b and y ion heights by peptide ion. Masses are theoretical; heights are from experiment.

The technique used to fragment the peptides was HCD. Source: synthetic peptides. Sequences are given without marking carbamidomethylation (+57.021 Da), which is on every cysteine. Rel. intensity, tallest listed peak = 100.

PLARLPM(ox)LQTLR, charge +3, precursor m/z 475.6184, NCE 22
175.119,2% <y(1)>;211.144,11% <b(2)>;219.645,1% <b(4)(2+)>;276.187,1% <b(5)(2+)>;282.181,1% <b(3)>;315.700,1% <y(5)(2+)>;324.713,1% <b(6)(2+)>;389.251,5% <y(3)>
398.231,9% <b(7)(2+)>;437.744,4% <y(7)(2+)>;454.773,6% <b(8)(2+)>;517.309,6% <y(4)>;518.802,3% <b(9)(2+)>;551.366,2% <b(5)>;569.326,2% <b(10)(2+)>;572.337,4% <y(9)(2+)>
607.856,100% <y(10)(2+)>;630.393,8% <y(5)>;664.398,64% <y(11)(2+)>;795.455,2% <b(7)>;874.482,1% <y(7)>

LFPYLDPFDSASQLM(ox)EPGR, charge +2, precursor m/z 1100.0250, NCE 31
175.119,5% <y(1)>;232.140,2% <y(2)>;261.160,19% <b(2)>;329.193,54% <y(3)>;358.213,8% <b(3)>;458.236,14% <y(4)>;521.276,9% <b(4)>;605.271,12% <y(5)>
634.360,5% <b(5)>;718.355,11% <y(6)>;725.835,18% <y(13)(2+)>;749.387,3% <b(6)>;783.349,2% <y(14)(2+)>;839.891,2% <y(15)(2+)>;846.414,7% <y(7)>;933.446,19% <y(8)>
969.949,34% <y(17)(2+)>;1004.483,11% <y(9)>;1043.483,3% <y(18)(2+)>;1091.515,27% <y(10)>;1206.542,13% <y(11)>;1353.610,8% <y(12)>;1353.636,8% <b(12)>;1450.663,100% <y(13)>
1565.690,31% <y(14)>;1678.774,10% <y(15)>;1841.837,3% <y(16)>;1938.890,2% <y(17)>

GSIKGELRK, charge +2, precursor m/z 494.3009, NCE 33
145.061,3% <b(2)>;147.113,20% <y(1)>;258.145,7% <b(3)>;301.685,5% <y(5)(2+)>;365.732,24% <y(6)(2+)>;416.298,11% <y(3)>;421.248,8% <b(8)(2+)>;422.274,9% <y(7)(2+)>
465.790,4% <y(8)(2+)>;545.341,4% <y(4)>;572.304,4% <b(6)>;602.362,100% <y(5)>;730.457,44% <y(6)>;841.489,2% <b(8)>;843.541,3% <y(7)>

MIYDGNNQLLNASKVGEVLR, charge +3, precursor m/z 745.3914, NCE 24
175.119,1% <y(1)>;245.132,37% <b(2)>;288.203,1% <y(2)>;387.271,1% <y(3)>;408.195,4% <b(3)>;444.269,1% <y(8)(2+)>;479.788,1% <y(9)(2+)>;523.222,4% <b(4)>
536.809,4% <y(10)(2+)>;573.336,6% <y(5)>;593.351,4% <y(11)(2+)>;672.404,3% <y(6)>;713.922,3% <y(13)(2+)>;770.944,6% <y(14)(2+)>;827.965,5% <y(15)(2+)>;856.476,26% <y(16)(2+)>
887.531,3% <y(8)>;913.990,35% <y(17)(2+)>;958.568,1% <y(9)>;973.986,1% <b(18)(2+)>;995.521,100% <y(18)(2+)>;1052.063,6% <y(19)(2+)>;1072.611,3% <y(10)>;1185.695,1% <y(11)>
1298.779,1% <y(12)>

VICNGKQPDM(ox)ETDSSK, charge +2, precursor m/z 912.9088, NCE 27
147.113,4% <y(1)>;213.160,18% <b(2)>;234.145,11% <y(2)>;321.177,21% <y(3)>;373.190,15% <b(3)>;537.251,8% <y(5)>;544.255,9% <b(5)>;672.350,21% <b(6)>
800.408,61% <b(7)>;806.833,54% <y(14)(2+)>;813.329,24% <y(7)>;1012.488,11% <b(9)>;1025.409,100% <y(9)>;1153.468,17% <y(10)>;1338.584,14% <y(12)>;1504.641,11% <b(13)>
1612.658,10% <y(14)>